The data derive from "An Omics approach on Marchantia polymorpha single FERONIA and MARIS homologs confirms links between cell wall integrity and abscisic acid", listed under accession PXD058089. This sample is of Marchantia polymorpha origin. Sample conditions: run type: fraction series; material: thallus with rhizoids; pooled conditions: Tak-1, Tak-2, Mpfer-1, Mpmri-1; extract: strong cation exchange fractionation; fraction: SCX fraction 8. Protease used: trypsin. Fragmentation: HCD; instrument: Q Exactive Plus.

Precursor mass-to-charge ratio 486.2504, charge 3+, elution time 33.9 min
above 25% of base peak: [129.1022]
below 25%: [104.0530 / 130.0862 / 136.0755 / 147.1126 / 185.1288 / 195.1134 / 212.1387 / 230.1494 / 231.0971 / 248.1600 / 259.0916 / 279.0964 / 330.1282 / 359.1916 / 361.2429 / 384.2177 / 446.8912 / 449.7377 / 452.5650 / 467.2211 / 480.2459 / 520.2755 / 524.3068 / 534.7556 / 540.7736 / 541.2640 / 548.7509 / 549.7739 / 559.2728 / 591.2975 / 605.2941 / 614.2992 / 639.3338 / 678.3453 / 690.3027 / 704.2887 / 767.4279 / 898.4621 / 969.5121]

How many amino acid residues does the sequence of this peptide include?
It contains 12 residues.

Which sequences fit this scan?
{"TKEEAMKDYITK": "99%"}

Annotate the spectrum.
ion	m/z
y1-H2O	129.1022
y10++	614.2992
y2	248.1600
b10++	605.2941
y1	147.1126
b2	230.1494
y1-NH3	130.0862
y5	639.3338
y11++	678.3453
p-H2O+++	480.2459
y6	767.4279
y4	524.3068
imm M	104.0530
y9-H2O++	540.7736
y8	969.5121
b2-H2O	212.1387
y11+++	452.5650
imm Y	136.0755
b5	559.2728
internal EEA	330.1282
internal EE	259.0916
b5-H2O	541.2640
y6++	384.2177
internal KDYI	520.2755
internal DY	279.0964
internal EE-CO	231.0971
b3	359.1916
y9++	549.7739
b8++	467.2211
y7	898.4621
y7++	449.7377
b9++	548.7509
y3	361.2429